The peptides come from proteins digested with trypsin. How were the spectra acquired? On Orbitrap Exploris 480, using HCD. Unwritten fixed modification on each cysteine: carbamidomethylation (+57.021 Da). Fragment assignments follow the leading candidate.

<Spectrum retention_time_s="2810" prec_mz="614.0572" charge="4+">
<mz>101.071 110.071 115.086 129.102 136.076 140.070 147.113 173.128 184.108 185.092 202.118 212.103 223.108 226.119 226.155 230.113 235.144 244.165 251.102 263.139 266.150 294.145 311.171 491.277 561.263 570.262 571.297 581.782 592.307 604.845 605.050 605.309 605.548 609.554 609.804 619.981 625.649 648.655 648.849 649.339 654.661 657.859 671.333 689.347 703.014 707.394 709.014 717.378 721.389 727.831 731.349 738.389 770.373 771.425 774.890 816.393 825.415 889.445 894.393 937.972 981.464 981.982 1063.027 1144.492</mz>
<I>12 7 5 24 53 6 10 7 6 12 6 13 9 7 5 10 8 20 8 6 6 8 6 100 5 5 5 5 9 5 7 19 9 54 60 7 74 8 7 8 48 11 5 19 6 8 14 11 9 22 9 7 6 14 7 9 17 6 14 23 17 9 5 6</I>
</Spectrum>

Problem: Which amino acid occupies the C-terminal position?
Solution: Lysine [K].

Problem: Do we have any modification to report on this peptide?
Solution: No, none to report.

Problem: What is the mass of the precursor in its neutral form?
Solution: Using (m/z − 1.00728) × 4, the mass is 2452.200 Da.

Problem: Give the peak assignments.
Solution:
147.113 → y1
244.165 → y2
491.277 → y9^2
592.307 → y11^2
648.849 → y12^2
717.378 → y13^2
774.890 → y14^2
825.415 → y15^2
889.445 → y16^2
937.972 → y17^2
625.649 → y17^3
654.661 → y18^3
1063.027 → y19^2
709.014 → y19^3
230.113 → b2
129.102 → y1-H2O
226.155 → y2-H2O
212.103 → b2-H2O
311.171 → b3-H2O
561.263 → b5-H2O
570.262 → b10-H2O^2
727.831 → b13-H2O^2
101.071 → a1
202.118 → a2
609.554 → precursor-H2O^4
609.804 → precursor-NH3^4
185.092 → SP internal
223.108 → YS-CO internal
226.119 → PQ internal
235.144 → VY-CO internal
251.102 → YS internal
263.139 → VY internal
110.071 → imm H
136.076 → imm Y

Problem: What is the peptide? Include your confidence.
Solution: QTVYSPQTDHLSDPNRPSVSPK
Probability correct: 0.99

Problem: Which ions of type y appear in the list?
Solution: y1, y2, y9, y11, y12, y13, y14, y15, y16, y17, y18 and y19.

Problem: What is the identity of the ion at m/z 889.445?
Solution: The m/z 889.445 peak is y16^2, meaning the last 16 residues (QTDHLSDPNRPSVSPK), charge 2+.

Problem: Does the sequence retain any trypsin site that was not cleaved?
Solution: No site was missed.